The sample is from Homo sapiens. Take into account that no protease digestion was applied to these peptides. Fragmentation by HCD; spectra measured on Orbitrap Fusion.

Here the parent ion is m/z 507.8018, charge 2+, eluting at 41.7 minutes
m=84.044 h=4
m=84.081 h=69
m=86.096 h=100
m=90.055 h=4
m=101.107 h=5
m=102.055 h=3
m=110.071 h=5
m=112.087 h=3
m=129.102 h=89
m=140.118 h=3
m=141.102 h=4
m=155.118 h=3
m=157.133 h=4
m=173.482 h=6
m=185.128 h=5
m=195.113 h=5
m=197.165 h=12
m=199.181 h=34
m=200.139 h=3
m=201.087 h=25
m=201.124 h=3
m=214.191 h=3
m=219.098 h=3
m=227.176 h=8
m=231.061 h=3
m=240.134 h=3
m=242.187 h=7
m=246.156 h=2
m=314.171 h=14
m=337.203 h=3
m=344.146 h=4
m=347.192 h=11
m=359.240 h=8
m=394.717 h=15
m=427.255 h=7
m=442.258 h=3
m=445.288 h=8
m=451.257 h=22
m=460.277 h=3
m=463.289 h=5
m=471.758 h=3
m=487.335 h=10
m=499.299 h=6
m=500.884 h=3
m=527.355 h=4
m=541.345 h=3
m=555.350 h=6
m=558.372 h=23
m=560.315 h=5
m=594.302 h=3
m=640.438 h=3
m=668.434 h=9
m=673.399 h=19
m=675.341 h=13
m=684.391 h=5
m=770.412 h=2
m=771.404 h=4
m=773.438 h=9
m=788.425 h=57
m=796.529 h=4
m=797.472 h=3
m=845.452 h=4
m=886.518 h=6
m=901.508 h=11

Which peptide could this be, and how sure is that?
LLDDAKARL - 0.99

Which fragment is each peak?
immonium L/I at 86.096; immonium K-NH3 at 84.081; y7 at 788.425; a2 at 199.181; y5 at 558.372; y8^2 at 451.257; y6 at 673.399; y7^2 at 394.717; y8 at 901.508; y4 at 487.335; y3 at 359.240; b2 at 227.176; immonium K at 101.107; y7-NH3 at 771.404; int(LDD) at 344.146; y6^2 at 337.203; int(AK) at 200.139; int(DD) at 231.061; y5-NH3 at 541.345; b8^2 at 442.258; immonium R-NH3 at 112.087; y7-H2O at 770.412

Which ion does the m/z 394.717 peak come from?
The annotation at m/z 394.717 is y7^2, which stands for the last 7 residues (DDAKARL), charge 2+.